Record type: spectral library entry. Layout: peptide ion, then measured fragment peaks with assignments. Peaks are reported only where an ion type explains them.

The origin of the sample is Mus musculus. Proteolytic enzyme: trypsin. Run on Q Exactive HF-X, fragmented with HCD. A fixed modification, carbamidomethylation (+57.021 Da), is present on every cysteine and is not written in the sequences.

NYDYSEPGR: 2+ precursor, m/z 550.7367
102.056 <65> = immonium E; 136.076 <75> = immonium Y; 175.119 <32> = y1; 250.119 <100> = a2; 261.088 <12> = b2-NH3; 278.113 <32> = b2; 312.170 <12> = y3-NH3; 329.194 <51> = y3; 393.142 <15> = b3; 458.237 <14> = y4
545.269 <54> = y5; 708.332 <53> = y6; 823.360 <91> = y7
How sure: near certain, 99%